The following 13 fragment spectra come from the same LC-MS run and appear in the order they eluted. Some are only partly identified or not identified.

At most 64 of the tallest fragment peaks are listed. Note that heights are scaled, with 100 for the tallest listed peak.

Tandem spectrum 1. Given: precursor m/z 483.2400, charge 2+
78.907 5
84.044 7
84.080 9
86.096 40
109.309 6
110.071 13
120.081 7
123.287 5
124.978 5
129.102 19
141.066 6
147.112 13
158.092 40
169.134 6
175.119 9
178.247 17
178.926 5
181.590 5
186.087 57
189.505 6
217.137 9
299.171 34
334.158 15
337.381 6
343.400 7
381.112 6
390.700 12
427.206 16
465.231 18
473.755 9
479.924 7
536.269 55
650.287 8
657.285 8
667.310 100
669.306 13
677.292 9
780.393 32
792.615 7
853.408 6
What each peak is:
ion	m/z
imm L/I	86.096
imm H	110.071
a2	158.092
y1	175.119
b2	186.087
b3	299.171
y5^2	334.158
y6^2	390.700
y3	465.231
y4	536.269
y5-NH3	650.287
y5	667.310
y6	780.393
Suggested sequence: NAIMAH(ox)HR, 40% / NAIMAHH(ox)R, 35%
These differ only in where the modification sits.

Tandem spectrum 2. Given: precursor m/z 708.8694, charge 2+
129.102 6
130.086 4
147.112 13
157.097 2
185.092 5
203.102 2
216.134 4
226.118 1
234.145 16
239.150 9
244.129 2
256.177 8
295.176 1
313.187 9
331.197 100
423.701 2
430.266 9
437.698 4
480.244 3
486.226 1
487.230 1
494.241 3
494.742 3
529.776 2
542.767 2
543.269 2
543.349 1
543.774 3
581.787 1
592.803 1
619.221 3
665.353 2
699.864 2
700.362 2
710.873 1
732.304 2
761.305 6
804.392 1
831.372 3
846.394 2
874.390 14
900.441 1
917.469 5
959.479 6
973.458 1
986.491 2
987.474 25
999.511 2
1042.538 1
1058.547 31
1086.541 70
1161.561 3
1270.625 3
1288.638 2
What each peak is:
ion	m/z
y1-H2O	129.102
y1-NH3	130.086
y1	147.112
PS-CO internal	157.097
PS internal	185.092
y2-H2O	216.134
y2	234.145
b2-NH3	239.150
b2	256.177
y3-H2O	313.187
y3	331.197
y4	430.266
b7^2	437.698
b8^2	494.241
b8^2+i	494.742
y5	543.349
b9^2	543.774
PGC(cys)EI internal	619.221
precursor-H2O^2	699.864
precursor-NH3^2	700.362
PGC(cys)EII internal	732.304
b6	761.305
a7	846.394
b7	874.390
a8	959.479
b8	987.474
a9	1058.547
b9	1086.541
y10	1161.561
b11	1270.625
Suggested sequence: VRPGC(cys)EIIVPSK, 85%
Monoisotopic mass: 1415.7265 Da | Precursor mass error: -1.6 ppm | Order not shown by the fragments: V1-R2, P3-E6

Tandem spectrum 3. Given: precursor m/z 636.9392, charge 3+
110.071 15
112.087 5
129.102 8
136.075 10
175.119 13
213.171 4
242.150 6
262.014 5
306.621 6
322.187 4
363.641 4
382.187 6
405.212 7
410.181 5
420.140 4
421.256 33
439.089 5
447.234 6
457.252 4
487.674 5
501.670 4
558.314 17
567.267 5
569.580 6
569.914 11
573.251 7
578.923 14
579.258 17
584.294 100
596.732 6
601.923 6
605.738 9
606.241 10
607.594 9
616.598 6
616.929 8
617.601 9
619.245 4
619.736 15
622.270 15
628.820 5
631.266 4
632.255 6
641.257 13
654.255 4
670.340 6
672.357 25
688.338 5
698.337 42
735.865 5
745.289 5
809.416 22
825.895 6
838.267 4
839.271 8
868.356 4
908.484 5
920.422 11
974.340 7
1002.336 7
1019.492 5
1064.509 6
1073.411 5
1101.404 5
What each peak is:
ion	m/z
imm H	110.071
imm R-NH3	112.087
imm Y	136.075
y1	175.119
y2	322.187
y6^2	405.212
y3	421.256
b3	439.089
y4	558.314
y10^2	628.820
precursor-NH3^3	631.266
y5	672.357
y12^2	735.865
y6	809.416
b7	838.267
y7	908.484
Suggested sequence: DNRVDANYVHNHVFR + an iron(III) ion in place of three protons (+52.911 Da) (site open), 90%

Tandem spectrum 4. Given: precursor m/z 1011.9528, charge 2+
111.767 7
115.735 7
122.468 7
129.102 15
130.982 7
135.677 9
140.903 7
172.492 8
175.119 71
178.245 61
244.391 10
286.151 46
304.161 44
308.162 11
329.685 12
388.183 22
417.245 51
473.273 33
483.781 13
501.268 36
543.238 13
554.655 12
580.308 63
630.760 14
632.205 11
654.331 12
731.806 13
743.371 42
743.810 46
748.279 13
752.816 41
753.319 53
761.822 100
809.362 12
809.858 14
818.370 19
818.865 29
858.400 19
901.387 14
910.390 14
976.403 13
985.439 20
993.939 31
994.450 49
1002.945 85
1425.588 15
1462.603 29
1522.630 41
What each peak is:
ion	m/z
y1	175.119
y2-H2O	286.151
y2	304.161
b4	388.183
y3	417.245
a5	473.273
b5	501.268
y4	580.308
y5	743.371
y11-H2O^2	752.816
y11-H2O^2+i	753.319
y11^2	761.822
y12-H2O^2	809.362
y12-NH3^2	809.858
y12^2	818.370
y12^2+i	818.865
y6	858.400
y14-H2O^2	910.390
precursor-H2O^2	1002.945
y10	1425.588
y11	1522.630
Suggested sequence: KGSDIPEEERDYYLER with an aluminium ion in place of three protons (+23.958 Da); the site is not settled, 90%
Taxon: Prevotella intermedia

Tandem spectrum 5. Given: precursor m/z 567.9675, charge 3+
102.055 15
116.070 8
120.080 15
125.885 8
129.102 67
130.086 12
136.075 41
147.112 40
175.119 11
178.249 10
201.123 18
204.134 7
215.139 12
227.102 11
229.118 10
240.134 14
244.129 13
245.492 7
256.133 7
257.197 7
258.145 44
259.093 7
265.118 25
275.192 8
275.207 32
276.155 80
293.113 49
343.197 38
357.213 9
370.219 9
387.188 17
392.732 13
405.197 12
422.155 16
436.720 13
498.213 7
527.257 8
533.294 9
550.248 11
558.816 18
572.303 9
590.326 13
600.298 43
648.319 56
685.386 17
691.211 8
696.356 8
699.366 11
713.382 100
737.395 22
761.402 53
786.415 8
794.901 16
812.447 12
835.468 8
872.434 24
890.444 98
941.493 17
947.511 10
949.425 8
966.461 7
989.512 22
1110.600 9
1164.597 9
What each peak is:
ion	m/z
imm E	102.055
y1-H2O	129.102
y1-NH3	130.086
y1	147.112
a2	201.123
b2	229.118
DK internal	244.129
y2-H2O	257.197
y4-H2O^2	258.145
DE(me) internal	259.093
y2	275.207
b3	357.213
E(me)DK internal	387.188
y7-H2O^2	436.720
y4	533.294
a5	572.303
b5	600.298
y5	648.319
a6	685.386
b6-NH3	696.356
b6	713.382
y12^2	737.395
y6	761.402
y13^2	794.901
b7	812.447
y7-H2O	872.434
y7	890.444
b8	941.493
y8	989.512
Suggested sequence: LDKENIVELDE(me)DKK, 70% / LDKENIVELDED(me)KK, 20%
These differ only in where the modification sits.

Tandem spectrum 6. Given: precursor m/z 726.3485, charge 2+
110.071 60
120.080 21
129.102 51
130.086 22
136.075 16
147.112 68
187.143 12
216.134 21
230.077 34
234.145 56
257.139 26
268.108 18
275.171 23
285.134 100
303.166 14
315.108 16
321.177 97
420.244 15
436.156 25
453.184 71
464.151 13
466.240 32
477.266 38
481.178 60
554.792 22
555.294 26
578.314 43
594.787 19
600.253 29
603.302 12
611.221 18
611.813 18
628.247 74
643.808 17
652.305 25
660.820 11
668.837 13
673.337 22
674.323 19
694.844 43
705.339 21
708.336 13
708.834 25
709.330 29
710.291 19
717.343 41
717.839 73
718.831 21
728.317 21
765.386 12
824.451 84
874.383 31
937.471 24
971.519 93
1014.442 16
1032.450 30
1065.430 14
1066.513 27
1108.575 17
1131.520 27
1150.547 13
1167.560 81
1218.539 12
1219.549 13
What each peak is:
ion	m/z
imm H	110.071
imm F	120.080
y1-H2O	129.102
y1-NH3	130.086
y1	147.112
y2-H2O	216.134
b2	230.077
y2	234.145
HF-CO internal	257.139
HF internal	285.134
y3-H2O	303.166
y3	321.177
y4	420.244
a4	453.184
b4-NH3	464.151
y5	477.266
b4	481.178
y10^2	554.792
y10^2+i	555.294
y6	578.314
a5	600.253
y11-NH3^2	603.302
b5-NH3	611.221
y11^2	611.813
b5	628.247
y12^2	668.837
b6-NH3	710.291
precursor-H2O^2	717.343
precursor-NH3^2	717.839
y8	824.451
b7	874.383
y9	971.519
b9-H2O	1014.442
b9	1032.450
y10	1108.575
b10	1131.520
Suggested sequence: DNNHFVFTGVSSK, 99%
Monoisotopic mass: 1450.6841 Da | Precursor mass error: -1.1 ppm | Order not shown by the fragments: V6-F7

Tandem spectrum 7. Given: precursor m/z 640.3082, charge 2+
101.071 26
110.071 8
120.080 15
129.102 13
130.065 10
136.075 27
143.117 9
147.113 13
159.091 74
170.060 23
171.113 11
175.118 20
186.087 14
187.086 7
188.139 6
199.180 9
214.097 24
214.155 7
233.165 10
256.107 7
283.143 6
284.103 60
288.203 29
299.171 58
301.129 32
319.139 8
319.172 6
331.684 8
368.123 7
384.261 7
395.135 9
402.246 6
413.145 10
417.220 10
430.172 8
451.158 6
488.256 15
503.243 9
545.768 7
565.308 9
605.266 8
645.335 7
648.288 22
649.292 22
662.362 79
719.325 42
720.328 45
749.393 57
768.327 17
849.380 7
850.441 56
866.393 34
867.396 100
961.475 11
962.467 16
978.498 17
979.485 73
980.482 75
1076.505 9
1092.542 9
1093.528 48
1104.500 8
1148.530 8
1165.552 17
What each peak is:
ion	m/z
imm Y	136.075
imm W	159.091
y1	175.118
b2-NH3	284.103
y2	288.203
b2	301.129
y5^2	331.684
y3	402.246
b3-NH3	413.145
b3	430.172
y4	565.308
y5-NH3	645.335
y5	662.362
y6	749.393
y7	850.441
y8-H2O	961.475
y8	979.485
y8+i	980.482
y9-NH3	1076.505
y9	1093.528
Suggested sequence: WNQ(deam)TSPYNLR, 99%
Monoisotopic mass: 1278.5993 Da | Precursor mass error: +2.0 ppm | Order not shown by the fragments: none

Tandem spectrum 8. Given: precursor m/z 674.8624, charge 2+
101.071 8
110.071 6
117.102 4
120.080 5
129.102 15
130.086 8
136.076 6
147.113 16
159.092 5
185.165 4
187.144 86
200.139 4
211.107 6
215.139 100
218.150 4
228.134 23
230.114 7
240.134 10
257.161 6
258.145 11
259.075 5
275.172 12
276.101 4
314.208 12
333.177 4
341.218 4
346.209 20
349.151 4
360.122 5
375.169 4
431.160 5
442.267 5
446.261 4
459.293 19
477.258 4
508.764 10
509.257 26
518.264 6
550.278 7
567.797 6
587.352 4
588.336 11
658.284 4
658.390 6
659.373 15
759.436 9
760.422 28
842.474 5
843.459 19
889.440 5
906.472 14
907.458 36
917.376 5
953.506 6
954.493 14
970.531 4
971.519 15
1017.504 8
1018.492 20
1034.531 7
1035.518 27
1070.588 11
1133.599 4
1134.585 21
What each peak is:
ion	m/z
imm Q	101.071
y1-H2O	129.102
y1-NH3	130.086
y1	147.113
a2	187.144
VQ-CO internal	200.139
b2	215.139
VQ internal	228.134
y2-H2O	257.161
y2-NH3	258.145
y2	275.172
QM(ox) internal	276.101
b3	314.208
LVQ internal	341.218
y3	346.209
VQM(ox) internal	375.169
b4	442.267
y4	459.293
y9-H2O^2	509.257
y9^2	518.264
y10^2	567.797
y5	588.336
y6	659.373
y7	760.422
y8-CH4SO	843.459
y8-H2O	889.440
y8	907.458
y9-CH4SO	971.519
y9-H2O	1017.504
y9-NH3	1018.492
y9	1035.518
y10-CH4SO	1070.588
y10	1134.585
Suggested sequence: TLVQM(ox)TAQ(deam)LAQK, 95%
Monoisotopic mass: 1347.7068 Da | Precursor mass error: +2.6 ppm | Order not shown by the fragments: T1-L2

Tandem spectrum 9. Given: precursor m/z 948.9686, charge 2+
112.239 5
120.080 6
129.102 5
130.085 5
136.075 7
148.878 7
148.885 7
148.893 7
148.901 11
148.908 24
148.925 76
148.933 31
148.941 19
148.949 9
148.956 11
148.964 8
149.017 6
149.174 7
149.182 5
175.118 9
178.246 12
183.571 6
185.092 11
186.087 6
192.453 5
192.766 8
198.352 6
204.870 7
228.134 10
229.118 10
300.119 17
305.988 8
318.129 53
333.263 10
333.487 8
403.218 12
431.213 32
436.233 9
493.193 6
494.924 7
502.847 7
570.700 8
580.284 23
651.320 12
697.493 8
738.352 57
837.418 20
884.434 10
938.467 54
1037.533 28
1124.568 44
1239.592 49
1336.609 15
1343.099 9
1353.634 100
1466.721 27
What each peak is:
ion	m/z
imm F	120.080
y1	175.118
b2-H2O	185.092
LN internal	228.134
DL internal	229.118
b3-H2O	300.119
b3	318.129
a4	403.218
b4	431.213
y3	436.233
y5	580.284
y6	651.320
y7	738.352
y8	837.418
y9	938.467
y10	1037.533
y11	1124.568
y12	1239.592
y13-NH3	1336.609
y13	1353.634
y14	1466.721
Suggested sequence: TTDLLNN(deam)SVTVSAGSNFR, 98%
Monoisotopic mass: 1895.9225 Da | Precursor mass error: +0.1 ppm | Order not shown by the fragments: T1-D3, G14-S15, N16-F17

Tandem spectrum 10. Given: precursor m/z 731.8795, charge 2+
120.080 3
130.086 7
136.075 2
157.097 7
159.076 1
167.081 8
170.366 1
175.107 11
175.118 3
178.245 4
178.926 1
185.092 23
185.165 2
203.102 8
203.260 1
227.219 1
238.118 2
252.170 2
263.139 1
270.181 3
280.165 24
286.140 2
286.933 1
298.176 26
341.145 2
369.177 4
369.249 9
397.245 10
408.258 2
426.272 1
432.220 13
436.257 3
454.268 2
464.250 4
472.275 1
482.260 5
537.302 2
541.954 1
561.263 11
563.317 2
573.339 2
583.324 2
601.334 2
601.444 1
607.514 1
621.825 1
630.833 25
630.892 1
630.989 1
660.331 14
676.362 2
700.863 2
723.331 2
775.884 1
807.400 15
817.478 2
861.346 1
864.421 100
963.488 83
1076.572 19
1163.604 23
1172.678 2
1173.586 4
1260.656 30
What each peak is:
ion	m/z
imm F	120.080
VG internal	157.097
a2	175.107
y1	175.118
b2-H2O	185.092
b2	203.102
IVG internal	270.181
PSI-H2O internal	280.165
TPS internal	286.140
PSI internal	298.176
b4-H2O	369.177
PSIV internal	397.245
y4	432.220
PSIVG internal	454.268
b5-H2O	482.260
y5	561.263
PSIVGF internal	601.334
y12-H2O^2	621.825
y12^2	630.833
y6	660.331
y7	807.400
y8	864.421
y9	963.488
y10	1076.572
y11	1163.604
y12	1260.656
Suggested sequence: TTPSIVGFVEGGE(me)R, 85%
Monoisotopic mass: 1461.7464 Da | Precursor mass error: -1.3 ppm | Taxon: Prevotella intermedia | Order not shown by the fragments: G11-E13

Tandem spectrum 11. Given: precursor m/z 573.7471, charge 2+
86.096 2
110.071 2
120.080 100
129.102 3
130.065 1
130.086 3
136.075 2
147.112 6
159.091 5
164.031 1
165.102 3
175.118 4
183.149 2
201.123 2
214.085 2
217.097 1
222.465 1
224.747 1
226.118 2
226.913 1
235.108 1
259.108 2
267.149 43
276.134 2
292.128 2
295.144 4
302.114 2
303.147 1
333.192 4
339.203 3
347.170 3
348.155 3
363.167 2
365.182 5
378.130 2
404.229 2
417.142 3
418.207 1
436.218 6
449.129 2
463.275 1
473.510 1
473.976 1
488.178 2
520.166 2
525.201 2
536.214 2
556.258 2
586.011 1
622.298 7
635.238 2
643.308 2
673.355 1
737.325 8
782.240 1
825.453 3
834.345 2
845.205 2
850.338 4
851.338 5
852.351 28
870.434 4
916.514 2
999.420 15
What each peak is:
ion	m/z
imm F	120.080
y1-H2O	129.102
y1-NH3	130.086
y1	147.112
imm W	159.091
a2	267.149
b2	295.144
DW internal	302.114
y2-H2O	347.170
y2-NH3	348.155
y2	365.182
FDD internal	378.130
DDW internal	417.142
y3-H2O	418.207
y3	436.218
DDWA internal	488.178
b4	525.201
y4	622.298
y5	737.325
y6-H2O	834.345
y6	852.351
y7	999.420
Suggested sequence: FFDDWAW(diox)K, 90%
Monoisotopic mass: 1145.4818 Da | Precursor mass error: -1.9 ppm | Order not shown by the fragments: none

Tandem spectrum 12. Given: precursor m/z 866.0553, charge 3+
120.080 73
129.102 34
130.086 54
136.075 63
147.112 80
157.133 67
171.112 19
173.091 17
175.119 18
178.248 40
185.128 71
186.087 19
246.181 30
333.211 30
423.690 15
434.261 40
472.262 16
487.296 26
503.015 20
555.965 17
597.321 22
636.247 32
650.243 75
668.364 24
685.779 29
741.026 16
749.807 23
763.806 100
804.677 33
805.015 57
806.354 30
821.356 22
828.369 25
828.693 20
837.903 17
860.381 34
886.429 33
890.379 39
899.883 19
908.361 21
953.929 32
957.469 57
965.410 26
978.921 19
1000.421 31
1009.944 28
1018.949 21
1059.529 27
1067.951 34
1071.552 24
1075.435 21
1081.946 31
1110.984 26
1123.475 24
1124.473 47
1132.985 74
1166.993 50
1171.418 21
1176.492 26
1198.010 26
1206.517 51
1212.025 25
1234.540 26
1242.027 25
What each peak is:
ion	m/z
imm F	120.080
y1-H2O	129.102
y1-NH3	130.086
imm Y	136.075
y1	147.112
a2	157.133
b2	185.128
y2	246.181
y3	333.211
y4	434.261
y5	597.321
y6	668.364
y21^3	804.677
y21^3+i	805.015
precursor-NH3^3	860.381
y8	886.429
y17^2	953.929
y9	957.469
y18-NH3^2	1009.944
y20-NH3^2	1124.473
y20^2	1132.985
b10	1171.418
y21-NH3^2	1198.010
y21^2	1206.517
y22^2	1242.027
Suggested sequence: LAFNDENEEAQVQLASMAYTSVK plus a calcium ion in place of two protons (+37.947 Da), site not determined, 90%

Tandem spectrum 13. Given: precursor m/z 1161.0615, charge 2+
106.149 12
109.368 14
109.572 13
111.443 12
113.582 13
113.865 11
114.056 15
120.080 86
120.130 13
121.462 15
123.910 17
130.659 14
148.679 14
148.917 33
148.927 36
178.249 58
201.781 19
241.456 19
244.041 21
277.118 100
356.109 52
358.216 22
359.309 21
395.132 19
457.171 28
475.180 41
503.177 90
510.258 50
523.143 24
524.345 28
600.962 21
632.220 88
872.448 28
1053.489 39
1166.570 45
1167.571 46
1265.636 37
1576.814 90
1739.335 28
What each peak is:
ion	m/z
imm F	120.080
EF internal	277.118
b3	356.109
a4	475.180
b4	503.177
y4	510.258
PTLVL internal	524.345
b5	632.220
y9	1053.489
y10	1166.570
y10+i	1167.571
y11	1265.636
y14	1576.814
Suggested sequence: (pyro)-EDEFELPTLVLSENNVTFDK, 40%

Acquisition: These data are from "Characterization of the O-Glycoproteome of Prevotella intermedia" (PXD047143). Sample organism: Prevotella intermedia ATCC 25611 = DSM 20706. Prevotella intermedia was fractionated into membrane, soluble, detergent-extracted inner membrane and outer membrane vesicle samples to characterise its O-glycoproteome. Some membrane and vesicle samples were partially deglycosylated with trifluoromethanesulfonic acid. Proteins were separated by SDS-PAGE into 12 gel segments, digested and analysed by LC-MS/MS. The sample: strain: ATCC 25611. Digest: trypsin. Analysis was carried out on Orbitrap Fusion Lumos.